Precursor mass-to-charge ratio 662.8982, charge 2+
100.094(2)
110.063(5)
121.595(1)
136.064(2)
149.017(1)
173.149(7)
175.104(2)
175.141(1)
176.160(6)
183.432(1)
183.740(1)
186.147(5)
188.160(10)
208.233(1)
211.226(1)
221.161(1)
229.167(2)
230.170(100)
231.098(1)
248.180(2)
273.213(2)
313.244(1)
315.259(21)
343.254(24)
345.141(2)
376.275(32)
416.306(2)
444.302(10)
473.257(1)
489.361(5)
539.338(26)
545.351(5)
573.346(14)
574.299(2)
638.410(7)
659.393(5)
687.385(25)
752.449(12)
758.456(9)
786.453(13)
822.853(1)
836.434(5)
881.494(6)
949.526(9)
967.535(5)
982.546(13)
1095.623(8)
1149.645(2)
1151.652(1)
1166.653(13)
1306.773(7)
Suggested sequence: (tmt)-LTENVYK(tmt)
Estimated confidence: firm
Modifications: a TMT 6/10/11-plex tag on the N-terminus and a TMT 6/10/11-plex tag on K7; Molecular formula: C55[13C]8H103N11[15N]2O17; Calculated monoisotopic mass: 1323.7804 Da; Backbone bonds with an ion: 6 of 6; Taxon: Homo sapiens; Residues the ladder does not order: none
Marked peaks:
  376.275 y1
  539.338 y2
  638.410 y3
  752.449 y4
  881.494 y5
  982.546 y6
  343.254 b1
  444.302 b2
  573.346 b3
  687.385 b4
  786.453 b5
  949.526 b6
  315.259 a1
  416.306 a2
  545.351 a3
  659.393 a4
  758.456 a5
  231.098 int. TE
  345.141 int. TEN
  230.170 intact tag

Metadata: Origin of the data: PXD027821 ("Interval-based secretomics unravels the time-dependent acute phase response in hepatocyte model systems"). Source organism: Homo sapiens. Experimental condition: material: secretome (cell culture supernatant). For digestion, trypsin was used. Instrument = Q Exactive.